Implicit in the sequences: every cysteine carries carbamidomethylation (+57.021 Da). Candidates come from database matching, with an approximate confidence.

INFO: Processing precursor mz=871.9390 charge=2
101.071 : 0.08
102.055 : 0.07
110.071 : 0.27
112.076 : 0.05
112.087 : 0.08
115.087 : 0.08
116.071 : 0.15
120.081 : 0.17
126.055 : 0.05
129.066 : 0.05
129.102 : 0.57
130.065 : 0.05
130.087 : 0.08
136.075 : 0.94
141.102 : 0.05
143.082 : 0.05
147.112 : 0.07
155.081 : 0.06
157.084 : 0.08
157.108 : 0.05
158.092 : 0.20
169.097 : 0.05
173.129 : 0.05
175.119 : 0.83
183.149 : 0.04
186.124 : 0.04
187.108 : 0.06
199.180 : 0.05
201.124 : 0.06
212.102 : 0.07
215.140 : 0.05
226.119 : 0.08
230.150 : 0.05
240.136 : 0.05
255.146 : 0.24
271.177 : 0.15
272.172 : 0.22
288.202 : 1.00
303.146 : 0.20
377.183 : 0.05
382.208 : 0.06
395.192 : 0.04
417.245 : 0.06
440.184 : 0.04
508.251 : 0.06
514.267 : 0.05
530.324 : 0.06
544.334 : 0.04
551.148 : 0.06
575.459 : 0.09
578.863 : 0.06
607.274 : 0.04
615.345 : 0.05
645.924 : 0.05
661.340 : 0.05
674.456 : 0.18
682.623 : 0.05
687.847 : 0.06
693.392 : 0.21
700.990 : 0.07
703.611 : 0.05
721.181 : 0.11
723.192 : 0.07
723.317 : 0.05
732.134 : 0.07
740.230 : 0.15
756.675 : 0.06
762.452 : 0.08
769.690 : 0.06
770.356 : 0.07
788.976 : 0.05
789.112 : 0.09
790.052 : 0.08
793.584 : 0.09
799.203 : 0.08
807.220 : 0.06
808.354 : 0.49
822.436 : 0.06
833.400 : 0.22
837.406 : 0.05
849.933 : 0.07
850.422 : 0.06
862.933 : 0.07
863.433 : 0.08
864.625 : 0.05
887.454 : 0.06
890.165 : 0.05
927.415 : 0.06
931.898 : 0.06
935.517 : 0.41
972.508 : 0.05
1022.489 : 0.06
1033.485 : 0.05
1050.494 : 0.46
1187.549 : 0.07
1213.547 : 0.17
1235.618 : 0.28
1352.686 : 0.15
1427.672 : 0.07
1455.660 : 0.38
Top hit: STYRGQDIEYIEIR, near certain
Modifications: none; Chemical formula: C76H119N21O26; Backbone bonds with an ion: 8 of 13; Organism: Homo sapiens; Precursor neutral mass: 1741.863 Da; Stretches of unproven order: S1-R4, G5-D7
Assigned peaks: 101.07 is immonium Q | 102.06 is immonium E | 112.09 is immonium R-NH3 | 136.08 is immonium Y | 157.11 is y1-H2O | 158.09 is y1-NH3 | 175.12 is y1 | 271.18 is y2-NH3 | 288.20 is y2 | 417.25 is y3 | 508.25 is b4 | 530.32 is y4 | 607.27 is b10++ | 687.85 is y11-NH3++ | 693.39 is y5 | 808.35 is b7 | 822.44 is y6 | 862.93 is parent-H2O++ | 863.43 is parent-NH3++ | 935.52 is y7 | 1022.49 is a9 | 1050.49 is b9 | 1213.55 is b10 | 1235.62 is y10 | 1427.67 is a12 | 1455.66 is b12

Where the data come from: Organism(s): Homo sapiens. The sample: material: peripheral blood mononuclear cells; treatment: untreated control; extract: nuclear proteins; method: Q Exactive LC-MS/MS. Digested with trypsin. Fragmentation: HCD.